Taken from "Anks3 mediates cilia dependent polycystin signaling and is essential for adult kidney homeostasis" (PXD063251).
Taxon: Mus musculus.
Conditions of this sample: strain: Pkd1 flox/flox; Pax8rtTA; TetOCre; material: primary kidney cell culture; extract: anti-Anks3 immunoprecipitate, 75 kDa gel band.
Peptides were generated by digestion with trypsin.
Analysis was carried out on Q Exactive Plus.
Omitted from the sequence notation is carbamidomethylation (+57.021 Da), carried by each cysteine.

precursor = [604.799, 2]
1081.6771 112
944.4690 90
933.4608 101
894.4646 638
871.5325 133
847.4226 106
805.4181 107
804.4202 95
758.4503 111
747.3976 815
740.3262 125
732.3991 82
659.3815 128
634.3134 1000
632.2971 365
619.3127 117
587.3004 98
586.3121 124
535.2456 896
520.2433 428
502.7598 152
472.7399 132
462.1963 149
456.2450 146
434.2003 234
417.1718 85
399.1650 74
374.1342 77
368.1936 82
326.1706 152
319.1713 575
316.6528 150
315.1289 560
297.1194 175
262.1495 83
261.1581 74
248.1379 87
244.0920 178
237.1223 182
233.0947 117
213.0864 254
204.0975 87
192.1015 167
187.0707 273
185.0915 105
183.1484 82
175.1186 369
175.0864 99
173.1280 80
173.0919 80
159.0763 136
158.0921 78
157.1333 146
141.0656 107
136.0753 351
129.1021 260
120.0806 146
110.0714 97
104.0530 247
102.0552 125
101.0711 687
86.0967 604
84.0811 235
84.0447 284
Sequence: ADQFLVTDSGR, almost certain
Calculated monoisotopic mass: 1207.5833 Da; Cleavages seen: 8 of 10; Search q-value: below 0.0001; Source protein: Nucleolar protein 11 (Nol11, Q8BJW5); Position in protein: 31-41; Organism: Mus musculus; Neutral mass: 1207.583 Da; Order not fixed by the main ion series: A1-D2, S9-G10
Peak annotations: y1 (175.1186), y3 (319.1713), y4 (434.2003), y5 (535.2456), y6 (634.3134), y7 (747.3976), y8 (894.4646), b2 (187.0707), b3 (315.1289), b4 (462.1963), y1-NH3 (158.0921), y4-NH3 (417.1718), y9-H2O++ (502.7598), b3-H2O (297.1194), a2 (159.0763), internal DQ (244.0920), internal FL (261.1581), immonium Q-NH3 (84.0447), immonium L/I (86.0967), immonium Q (101.0711), immonium F (120.0806)